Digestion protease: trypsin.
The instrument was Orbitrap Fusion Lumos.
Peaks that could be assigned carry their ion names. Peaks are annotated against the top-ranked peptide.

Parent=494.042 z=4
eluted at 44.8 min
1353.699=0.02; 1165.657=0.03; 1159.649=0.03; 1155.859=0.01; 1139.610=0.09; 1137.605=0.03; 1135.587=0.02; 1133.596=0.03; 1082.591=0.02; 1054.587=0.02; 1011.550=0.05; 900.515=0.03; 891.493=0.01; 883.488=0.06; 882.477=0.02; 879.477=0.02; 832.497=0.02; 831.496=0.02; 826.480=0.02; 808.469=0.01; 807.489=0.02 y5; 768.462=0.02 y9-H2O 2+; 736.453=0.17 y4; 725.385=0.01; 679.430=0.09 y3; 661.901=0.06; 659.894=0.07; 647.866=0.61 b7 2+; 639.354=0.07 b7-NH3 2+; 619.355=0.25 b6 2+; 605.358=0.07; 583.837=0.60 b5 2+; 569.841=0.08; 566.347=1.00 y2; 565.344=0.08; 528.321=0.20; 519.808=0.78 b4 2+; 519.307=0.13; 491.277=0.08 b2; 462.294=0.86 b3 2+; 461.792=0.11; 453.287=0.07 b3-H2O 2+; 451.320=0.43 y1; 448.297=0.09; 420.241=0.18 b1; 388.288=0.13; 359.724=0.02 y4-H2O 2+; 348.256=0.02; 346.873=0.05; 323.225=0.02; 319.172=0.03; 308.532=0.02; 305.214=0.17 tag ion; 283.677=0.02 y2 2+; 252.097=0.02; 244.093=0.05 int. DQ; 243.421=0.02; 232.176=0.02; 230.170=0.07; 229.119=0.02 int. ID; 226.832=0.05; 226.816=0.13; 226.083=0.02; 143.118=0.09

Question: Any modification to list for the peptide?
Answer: Yes, it is modified: a TMTpro tag on the N-terminus, a TMTpro tag on K3 and a TMTpro tag on K10.

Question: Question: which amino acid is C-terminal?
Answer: Residue: lysine (K).

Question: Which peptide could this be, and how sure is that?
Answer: (+304.21)-DAK(+304.21)DQAGIDK(+304.21)
P(correct): 99%

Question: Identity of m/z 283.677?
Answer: m/z 283.677 is identified as y2 2+, representing the last 2 residues (DK), charge 2+.

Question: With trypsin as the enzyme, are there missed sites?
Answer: Yes, 1: after K3.

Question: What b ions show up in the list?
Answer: b1, b2, b3, b4, b5, b6 and b7.

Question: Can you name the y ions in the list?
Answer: y1, y2, y3, y4 and y5.